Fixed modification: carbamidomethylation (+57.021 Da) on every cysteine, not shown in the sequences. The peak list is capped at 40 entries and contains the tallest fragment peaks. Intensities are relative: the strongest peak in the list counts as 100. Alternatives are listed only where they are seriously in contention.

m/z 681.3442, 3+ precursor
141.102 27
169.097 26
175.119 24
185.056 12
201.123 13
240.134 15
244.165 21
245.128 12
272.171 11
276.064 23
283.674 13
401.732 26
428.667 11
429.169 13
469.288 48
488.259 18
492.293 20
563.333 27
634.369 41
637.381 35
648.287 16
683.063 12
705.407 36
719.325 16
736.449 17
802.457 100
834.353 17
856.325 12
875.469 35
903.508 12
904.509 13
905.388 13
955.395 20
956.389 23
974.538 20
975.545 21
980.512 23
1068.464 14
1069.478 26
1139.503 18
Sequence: CDSGAVHEVLATPAAAAVFR (99%)
Mods: only the fixed ones | Cleavages seen: 11 of 19 | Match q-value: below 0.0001 | From protein: Uncharacterized protein (LtaPh_0200400, A0A640K8F8) | Residues: 716-735 | Taxon: Leishmania tarentolae | Measured neutral mass: 2041.011 Da
Peak assignments: 141.102 is int PA-CO | 169.097 is int PA | 175.119 is y1 | 240.134 is int PAA | 276.064 is b2 | 401.732 is y8(2+) | 428.667 is b8(2+) | 492.293 is y4 | 563.333 is y5 | 634.369 is y6 | 705.407 is y7 | 802.457 is y8 | 856.325 is b8 | 875.469 is y18-NH3(2+) | 903.508 is y9 | 904.509 is y9+i | 955.395 is b9 | 974.538 is y10 | 975.545 is y10+i | 1068.464 is b10 | 1139.503 is b11

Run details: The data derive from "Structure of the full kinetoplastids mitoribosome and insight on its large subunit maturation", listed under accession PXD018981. Species in the dataset: Leishmania tarentolae and Trypanosoma cruzi cruzi. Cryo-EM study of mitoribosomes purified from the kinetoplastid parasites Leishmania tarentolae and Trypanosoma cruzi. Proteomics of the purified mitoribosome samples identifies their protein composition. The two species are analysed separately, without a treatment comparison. Protease for the digest: trypsin. Fragmentation by HCD; spectra measured on Q Exactive.